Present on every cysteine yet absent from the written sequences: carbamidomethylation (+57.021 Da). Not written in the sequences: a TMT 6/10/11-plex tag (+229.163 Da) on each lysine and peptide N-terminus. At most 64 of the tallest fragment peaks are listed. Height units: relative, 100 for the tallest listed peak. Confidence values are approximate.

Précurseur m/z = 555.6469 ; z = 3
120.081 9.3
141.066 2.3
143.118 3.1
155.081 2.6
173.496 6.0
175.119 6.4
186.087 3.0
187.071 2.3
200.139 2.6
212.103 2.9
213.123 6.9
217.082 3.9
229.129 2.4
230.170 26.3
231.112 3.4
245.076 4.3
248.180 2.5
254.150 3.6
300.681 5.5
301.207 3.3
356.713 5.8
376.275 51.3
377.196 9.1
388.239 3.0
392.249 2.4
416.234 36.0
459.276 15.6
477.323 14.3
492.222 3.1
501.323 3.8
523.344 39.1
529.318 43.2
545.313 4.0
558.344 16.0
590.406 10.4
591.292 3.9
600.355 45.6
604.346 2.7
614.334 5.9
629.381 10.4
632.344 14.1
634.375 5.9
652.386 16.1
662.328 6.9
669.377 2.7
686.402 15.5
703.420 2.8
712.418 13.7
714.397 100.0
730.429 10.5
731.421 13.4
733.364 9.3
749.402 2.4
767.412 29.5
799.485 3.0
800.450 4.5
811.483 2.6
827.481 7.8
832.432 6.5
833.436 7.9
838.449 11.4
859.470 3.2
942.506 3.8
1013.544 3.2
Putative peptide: ADIANLADEFK
How sure: high, 99%
PTMs: only the fixed ones
Explained intensity: 65%
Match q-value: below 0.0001
Stretches of unproven order: none
Fragment annotation: 714.397 [b5], 376.275 [y1], 600.355 [b4], 529.318 [b3], 523.344 [y2], 416.234 [b2], 767.412 [y4], 230.170 [whole tag], 652.386 [y3], 686.402 [a5], 838.449 [y5], 120.081 [imm(F)], 827.481 [b6], 634.375 [y3-H2O], 245.076 [internal DE], 217.082 [internal DE-CO], 501.323 [a3], 301.207 [b1], 1013.544 [b8], 388.239 [a2], 799.485 [a6], 186.087 [internal AN], 749.402 [y4-H2O], 187.071 [internal AD]
Likely co-fragmented peptide: DLSSVQTLLTK, 3+, precursor 555.01. Ions: 477.323 [y2], 545.313 [b3], 590.406 [y3], 632.344 [b4], 859.470 [b6]

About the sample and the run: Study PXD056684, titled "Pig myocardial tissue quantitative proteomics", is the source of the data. Taxon: Sus scrofa domesticus. Sample details: strain: Large White; material: myocardial tissue. Digestion: trypsin. The instrument was Orbitrap Fusion, and the fragmentation method was HCD.